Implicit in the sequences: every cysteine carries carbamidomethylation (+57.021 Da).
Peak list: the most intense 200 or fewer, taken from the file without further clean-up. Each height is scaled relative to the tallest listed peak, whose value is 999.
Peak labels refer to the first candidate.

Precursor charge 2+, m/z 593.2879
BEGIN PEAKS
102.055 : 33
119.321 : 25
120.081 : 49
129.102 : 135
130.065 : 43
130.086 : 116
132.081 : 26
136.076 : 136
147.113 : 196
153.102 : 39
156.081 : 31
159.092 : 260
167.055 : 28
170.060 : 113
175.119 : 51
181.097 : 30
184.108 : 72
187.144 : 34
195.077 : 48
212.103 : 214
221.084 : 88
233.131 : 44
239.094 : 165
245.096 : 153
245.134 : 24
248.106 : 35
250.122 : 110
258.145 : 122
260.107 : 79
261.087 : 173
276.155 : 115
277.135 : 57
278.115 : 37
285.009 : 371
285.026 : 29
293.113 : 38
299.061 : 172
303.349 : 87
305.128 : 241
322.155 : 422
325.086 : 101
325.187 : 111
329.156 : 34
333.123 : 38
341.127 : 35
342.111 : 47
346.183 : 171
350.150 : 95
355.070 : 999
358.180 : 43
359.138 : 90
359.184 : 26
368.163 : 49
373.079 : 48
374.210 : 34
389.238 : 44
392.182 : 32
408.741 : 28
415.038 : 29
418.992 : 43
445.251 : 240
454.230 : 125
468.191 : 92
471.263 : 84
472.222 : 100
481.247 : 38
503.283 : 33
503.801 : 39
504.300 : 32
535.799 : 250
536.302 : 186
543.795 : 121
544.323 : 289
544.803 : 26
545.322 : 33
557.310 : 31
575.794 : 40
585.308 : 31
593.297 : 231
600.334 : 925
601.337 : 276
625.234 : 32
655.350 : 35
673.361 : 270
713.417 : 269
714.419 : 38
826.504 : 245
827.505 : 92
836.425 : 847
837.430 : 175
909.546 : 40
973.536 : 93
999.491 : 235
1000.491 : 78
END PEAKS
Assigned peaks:
y1 +R: 175.119
y4 +GGG: 346.183
y5 +V: 445.251
y6 +V: 544.323
y7 +E: 673.361
y8 +Y: 836.425
y9 +Y: 999.491
b2 +WY: 350.150
y4-NH3: 329.156
y7-H2O: 655.350
a2: 322.155
int. YEV: 392.182
Imm-E: 102.055
Imm-Y: 136.076
Imm-W: 159.092
y6 isotope: 545.322
y8 isotope: 837.430
y9 isotope: 1000.491
Top hit: WYYEVVGGGR
Chance of being right: 0.99
Mods: none
Mass error: -0.2 ppm
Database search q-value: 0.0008
Source protein: Acetyl-coenzyme A synthetase (acsA, B9L9V3)
Precursor neutral mass: 1184.561 Da

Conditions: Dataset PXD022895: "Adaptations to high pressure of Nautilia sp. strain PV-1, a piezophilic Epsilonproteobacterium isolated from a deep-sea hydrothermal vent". Sample origin: Nautilia sp. PV-1. Recorded for this sample: strain: PV-1; material: cells; genome: NZ_CP026530. The protease here was trypsin. Analysis was carried out on Q Exactive HF.